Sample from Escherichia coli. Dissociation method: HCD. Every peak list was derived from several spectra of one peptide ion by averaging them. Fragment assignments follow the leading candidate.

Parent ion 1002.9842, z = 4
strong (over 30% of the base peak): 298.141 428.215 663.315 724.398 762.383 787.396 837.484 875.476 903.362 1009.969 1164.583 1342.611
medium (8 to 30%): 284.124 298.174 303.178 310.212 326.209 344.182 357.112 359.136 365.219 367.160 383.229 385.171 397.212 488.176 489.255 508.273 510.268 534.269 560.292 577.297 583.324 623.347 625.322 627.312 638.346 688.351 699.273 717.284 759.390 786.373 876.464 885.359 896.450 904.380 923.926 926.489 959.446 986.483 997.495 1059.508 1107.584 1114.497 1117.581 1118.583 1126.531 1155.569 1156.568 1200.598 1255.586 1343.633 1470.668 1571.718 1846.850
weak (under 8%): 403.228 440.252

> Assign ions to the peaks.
{"y20++": 1164.583, "b7": 903.362, "PEA internal": 298.141, "y17++": 1009.969, "y11": 1342.611, "y13": 1571.718, "y6": 759.390, "y16++": 959.446, "y15++": 923.926, "y18++": 1059.508, "b7 isotope": 904.380, "PLV internal": 310.212, "y5": 688.351, "y11 isotope": 1343.633, "y9": 1126.531, "y13++": 786.373, "y4": 560.292, "y8": 997.495, "y7": 896.450, "y20-H2O++": 1155.569, "y10": 1255.586, "y12": 1470.668, "y15": 1846.850, "b7-H2O": 885.359, "y3": 489.255, "b3": 359.136, "PLPEA internal": 508.273, "y2": 303.178, "b4": 488.176, "b6": 717.284, "b6-H2O": 699.273, "PEAS internal": 385.171}

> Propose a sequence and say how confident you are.
1. DGWETQWPLPEASLAPLVTAFQTQSEETHAQAWQR (0.99)

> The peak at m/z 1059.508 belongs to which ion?
It is y18++ at m/z 1059.508: the last 18 residues (VTAFQTQSEETHAQAWQR), charge 2+.

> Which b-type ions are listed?
b3, b4, b6 and b7.

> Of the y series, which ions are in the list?
y2, y3, y4, y5, y6, y7, y8, y9, y10, y11, y12, y13, y15, y16, y17, y18 and y20.